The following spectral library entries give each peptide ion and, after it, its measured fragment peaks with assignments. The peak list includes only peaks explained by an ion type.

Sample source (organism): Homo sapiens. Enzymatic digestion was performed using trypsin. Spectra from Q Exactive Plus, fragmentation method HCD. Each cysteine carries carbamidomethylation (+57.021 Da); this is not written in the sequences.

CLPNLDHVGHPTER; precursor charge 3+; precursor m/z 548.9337
102.056 40 immonium E
110.072 358 immonium H
133.043 145 a1
175.119 218 y1
209.139 17 int HV-CO
212.103 169 int PN
225.099 49 int DH-CO
237.135 17 int HV
246.127 999 a2
251.635 16 y4²⁺
253.093 23 int DH
274.122 116 b2
325.188 43 int LPN
440.213 94 int PNLD
457.896 104 y12³⁺
466.739 116 y8²⁺
502.261 228 y4
524.255 59 y9²⁺
577.275 76 int PNLDH
580.794 75 y10²⁺
629.306 49 y11-NH3²⁺
637.816 115 y11²⁺
639.322 49 y5
686.340 547 y12²⁺
696.342 272 y6
795.411 128 y7
932.470 119 y8
1047.494 72 y9
1160.583 15 y10
ID confidence: secure

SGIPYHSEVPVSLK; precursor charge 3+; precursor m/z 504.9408
102.055 79 immonium E
110.072 999 immonium H
117.066 104 a2
129.102 384 y1-H2O
130.087 242 y1-NH3
136.076 502 immonium Y
143.118 82 int GI-CO
145.061 159 b2
147.113 526 y1
169.134 58 int VP-CO
171.112 57 int GI
173.128 94 int SL-CO
187.109 95 int VS
197.129 130 int VP
201.123 65 int SL
215.139 293 y4-NH3²⁺
225.098 58 int HS
229.119 46 int EV
233.129 291 int PY-CO
258.145 104 b3
260.197 111 y2
261.123 77 int PY
266.149 58 int PVS-H2O
272.180 106 y5²⁺
284.161 79 int PVS
301.130 131 int YH
347.229 274 y3
398.183 224 int PYH
453.209 84 int HSEV
489.275 201 y9-H2O²⁺
498.280 596 y9²⁺
543.351 469 y5
579.815 130 y10²⁺
614.255 138 int PYHSE
619.336 132 y11-H2O²⁺
628.338 481 y11²⁺
642.419 88 y6
713.322 198 int PYHSEV
771.462 66 y7
858.494 426 y8
995.553 159 y9
ID confidence: secure

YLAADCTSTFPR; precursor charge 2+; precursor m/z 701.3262
120.081 264 immonium F
136.076 999 immonium Y
157.110 25 y1-H2O
157.133 59 int LA-CO
175.118 219 y1
185.129 59 int LA
249.159 644 a2
255.145 24 y2-NH3
272.171 55 y2
277.154 301 b2
348.190 96 b3
607.320 98 y5
708.367 53 y6
868.396 119 y7
1054.459 135 y9
1125.505 350 y10
ID confidence: secure

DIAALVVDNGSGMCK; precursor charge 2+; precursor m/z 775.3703
129.102 367 y1-H2O
130.086 209 y1-NH3
133.043 60 immonium C(cam)
147.113 364 y1
201.123 778 a2
229.118 682 b2
256.164 150 int IAA
300.155 999 b3
307.142 291 y2
371.192 985 b4
484.278 262 b5
495.204 188 y4
582.235 59 y5
583.344 164 b6
639.257 213 y6
753.300 332 y7
967.397 819 y9
1066.472 560 y10
1179.548 274 y11
1250.587 138 y12
ID confidence: secure

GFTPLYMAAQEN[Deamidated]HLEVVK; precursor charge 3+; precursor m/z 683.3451
101.071 164 immonium Q
102.055 67 immonium E
104.053 58 immonium M
110.072 295 immonium H
120.081 999 immonium F
129.102 317 y1-H2O
130.086 232 y1-NH3
136.076 640 immonium Y
147.113 384 y1
173.128 849 y3²⁺
177.102 498 a2
205.097 252 b2
246.181 71 y2
306.145 79 b3
345.249 39 y3
374.207 191 int PLY
420.231 46 y7²⁺
474.290 45 y4
685.342 49 y12²⁺
724.438 90 y6
839.460 87 y7
1167.600 63 y10
ID confidence: secure